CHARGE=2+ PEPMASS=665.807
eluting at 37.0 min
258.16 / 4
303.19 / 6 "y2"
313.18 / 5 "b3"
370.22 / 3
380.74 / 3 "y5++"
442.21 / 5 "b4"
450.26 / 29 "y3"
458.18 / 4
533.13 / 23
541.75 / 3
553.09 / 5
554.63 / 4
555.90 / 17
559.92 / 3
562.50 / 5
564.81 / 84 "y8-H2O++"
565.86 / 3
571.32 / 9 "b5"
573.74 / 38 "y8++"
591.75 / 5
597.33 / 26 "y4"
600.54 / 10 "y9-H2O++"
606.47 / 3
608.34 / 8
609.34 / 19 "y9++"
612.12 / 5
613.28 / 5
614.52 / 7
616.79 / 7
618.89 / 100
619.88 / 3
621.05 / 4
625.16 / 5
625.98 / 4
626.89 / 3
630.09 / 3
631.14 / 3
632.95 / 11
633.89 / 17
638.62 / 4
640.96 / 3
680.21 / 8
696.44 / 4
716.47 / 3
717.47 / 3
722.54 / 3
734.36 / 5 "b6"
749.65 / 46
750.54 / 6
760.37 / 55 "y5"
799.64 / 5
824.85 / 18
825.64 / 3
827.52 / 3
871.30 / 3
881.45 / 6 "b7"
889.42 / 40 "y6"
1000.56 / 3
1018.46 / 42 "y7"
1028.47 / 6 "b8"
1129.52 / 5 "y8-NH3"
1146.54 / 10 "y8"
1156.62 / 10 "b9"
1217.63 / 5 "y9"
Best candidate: IAQEEYM(ox)FQR
Certainty: firm, 99%
Lower-ranked matches: none found
Matched intensity: 52%
Bond coverage: 9 of 9
Measured neutral mass: 1329.599 Da
Residues the ladder does not order: none

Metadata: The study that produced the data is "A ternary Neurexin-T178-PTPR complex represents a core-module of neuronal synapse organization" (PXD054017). The study's record names Mus musculus and Rattus norvegicus. Experimental condition: material: brain membrane fraction; treatment: affinity purification with anti-NRX1A; method: Orbitrap Elite, CID top10. The peptides result from digestion with trypsin. Fragmentation method: CID. Low-resolution MS/MS; allow 0.5 m/z on fragment masses.